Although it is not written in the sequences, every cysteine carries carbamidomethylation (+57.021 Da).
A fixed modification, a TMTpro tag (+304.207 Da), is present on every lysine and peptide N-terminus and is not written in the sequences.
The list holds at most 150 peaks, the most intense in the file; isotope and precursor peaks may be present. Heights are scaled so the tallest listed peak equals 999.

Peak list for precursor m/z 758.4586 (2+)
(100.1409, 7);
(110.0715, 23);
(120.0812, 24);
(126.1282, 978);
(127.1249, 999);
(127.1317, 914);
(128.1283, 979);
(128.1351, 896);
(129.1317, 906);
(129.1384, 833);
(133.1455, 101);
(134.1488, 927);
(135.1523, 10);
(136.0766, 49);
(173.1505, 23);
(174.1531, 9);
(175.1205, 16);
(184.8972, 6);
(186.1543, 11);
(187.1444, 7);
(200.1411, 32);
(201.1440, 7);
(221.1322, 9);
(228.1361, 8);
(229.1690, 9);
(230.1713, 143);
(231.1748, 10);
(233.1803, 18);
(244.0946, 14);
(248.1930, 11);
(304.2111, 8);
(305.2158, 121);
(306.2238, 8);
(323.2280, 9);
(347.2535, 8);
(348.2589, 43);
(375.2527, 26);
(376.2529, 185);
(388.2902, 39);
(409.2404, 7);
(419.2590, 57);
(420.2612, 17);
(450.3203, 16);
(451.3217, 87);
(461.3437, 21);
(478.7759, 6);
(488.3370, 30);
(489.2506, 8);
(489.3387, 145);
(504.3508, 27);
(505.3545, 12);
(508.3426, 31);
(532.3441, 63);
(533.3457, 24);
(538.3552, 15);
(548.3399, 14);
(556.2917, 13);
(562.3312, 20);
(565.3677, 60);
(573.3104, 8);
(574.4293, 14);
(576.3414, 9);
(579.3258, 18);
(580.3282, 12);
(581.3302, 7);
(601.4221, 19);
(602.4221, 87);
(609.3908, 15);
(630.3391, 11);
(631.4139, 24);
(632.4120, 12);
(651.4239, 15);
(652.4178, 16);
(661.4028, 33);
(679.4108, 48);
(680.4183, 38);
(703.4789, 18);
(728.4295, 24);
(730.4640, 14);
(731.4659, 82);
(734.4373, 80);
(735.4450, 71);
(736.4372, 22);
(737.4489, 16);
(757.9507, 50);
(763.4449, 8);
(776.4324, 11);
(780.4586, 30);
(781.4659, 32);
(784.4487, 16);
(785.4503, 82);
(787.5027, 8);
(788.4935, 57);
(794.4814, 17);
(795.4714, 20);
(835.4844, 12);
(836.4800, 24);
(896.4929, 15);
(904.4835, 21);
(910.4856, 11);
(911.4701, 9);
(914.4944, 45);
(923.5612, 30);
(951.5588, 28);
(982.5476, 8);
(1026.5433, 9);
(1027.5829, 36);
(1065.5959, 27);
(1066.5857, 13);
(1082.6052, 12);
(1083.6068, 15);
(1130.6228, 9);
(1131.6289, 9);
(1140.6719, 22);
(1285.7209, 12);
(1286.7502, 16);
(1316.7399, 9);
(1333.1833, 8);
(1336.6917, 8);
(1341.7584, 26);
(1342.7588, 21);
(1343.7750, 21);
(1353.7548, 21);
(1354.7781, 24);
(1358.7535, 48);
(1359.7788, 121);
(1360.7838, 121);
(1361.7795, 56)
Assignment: ALLEGYNK
Reliability: 0.99
PTMs: only the fixed ones
Chemical formula: C57[13C]14H116N12[15N]4O19
Theoretical neutral mass: 1514.8954 Da
Precursor mass error: +4.8 ppm
Share of listed intensity explained: 80%
Bonds covered: 7 of 7
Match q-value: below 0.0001
Order taken from the database: none
Annotated peaks: 451.3217 (y1), 565.3677 (y2), 728.4295 (y3), 785.4503 (y4), 914.4944 (y5), 1027.5829 (y6), 1140.6719 (y7), 376.2529 (b1), 489.3387 (b2), 602.4221 (b3), 731.4659 (b4), 788.4935 (b5), 951.5588 (b6), 1065.5959 (b7), 548.3399 (y2-17), 896.4929 (y5-18), 348.2589 (a1), 461.3437 (a2), 574.4293 (a3), 923.5612 (a6), 136.0766 (immonium Y), 305.2158 (cleaved tag), 126.1282 (tag reporter), 127.1249 (tag reporter), 127.1317 (tag reporter), 128.1283 (tag reporter), 128.1351 (tag reporter), 129.1317 (tag reporter), 129.1384 (tag reporter), 133.1455 (tag reporter), 134.1488 (tag reporter), 135.1523 (tag reporter)
Likely interfering peptide: NLFTPEGK, 2+, precursor 757.45. Ions: 508.3426 (y2), 532.3441 (b2), 679.4108 (b3), 734.4373 (y4), 780.4586 (b4), 835.4844 (y5)

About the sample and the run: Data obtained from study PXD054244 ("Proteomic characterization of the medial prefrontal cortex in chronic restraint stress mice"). The sample was obtained from Mus musculus. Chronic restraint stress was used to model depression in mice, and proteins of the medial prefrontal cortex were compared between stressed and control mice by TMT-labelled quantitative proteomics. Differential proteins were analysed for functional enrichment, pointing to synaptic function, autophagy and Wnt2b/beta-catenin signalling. Sample details: material: medial prefrontal cortex. For digestion, trypsin was used. Analysis was carried out on Orbitrap Fusion Lumos.